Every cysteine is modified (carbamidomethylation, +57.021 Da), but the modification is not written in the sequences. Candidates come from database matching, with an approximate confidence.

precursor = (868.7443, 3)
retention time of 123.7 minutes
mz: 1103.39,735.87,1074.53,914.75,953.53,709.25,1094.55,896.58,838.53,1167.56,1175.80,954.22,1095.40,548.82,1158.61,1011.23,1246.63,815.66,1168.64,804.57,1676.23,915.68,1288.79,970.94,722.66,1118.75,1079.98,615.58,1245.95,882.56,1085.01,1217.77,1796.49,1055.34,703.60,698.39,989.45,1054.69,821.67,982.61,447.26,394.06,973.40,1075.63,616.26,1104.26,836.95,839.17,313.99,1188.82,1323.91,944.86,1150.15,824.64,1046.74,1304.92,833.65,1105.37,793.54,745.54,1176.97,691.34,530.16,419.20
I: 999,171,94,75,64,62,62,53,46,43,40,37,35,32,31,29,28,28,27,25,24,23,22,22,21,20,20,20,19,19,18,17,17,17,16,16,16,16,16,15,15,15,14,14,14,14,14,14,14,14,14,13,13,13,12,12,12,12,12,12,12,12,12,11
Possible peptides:
- LGVEPSDDDCVAVQHVCTIVSFR at M+1, about even, 60%
- LGVEPSDDDCVAVQ[Deamidated]HVCTIVSFR, less likely, 20%
- anything else, less likely, 20%
Fragment ions, assuming the first:
709.25 → y12²⁺
722.66 → y6
735.87 → y19³⁺
838.53 → y14²⁺
953.53 → y16²⁺
1011.23 → y17²⁺
1103.39 → y19²⁺
1118.75 → y9
1158.61 → y20-H2O²⁺
1167.56 → y20²⁺
1246.63 → y10
1676.23 → y14

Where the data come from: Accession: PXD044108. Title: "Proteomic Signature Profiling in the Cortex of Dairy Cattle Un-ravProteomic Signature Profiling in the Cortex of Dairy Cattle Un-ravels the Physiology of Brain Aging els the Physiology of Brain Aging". Sample organism: Bos taurus. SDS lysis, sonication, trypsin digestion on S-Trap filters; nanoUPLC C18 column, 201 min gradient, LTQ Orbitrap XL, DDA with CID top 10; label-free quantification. The sample: material: brain cortex; health: healthy; treatment: aged (16-24 years). Proteins were proteolysed with trypsin. The fragmentation method was CID. Fragment masses are of low resolution, good to about 0.5 m/z.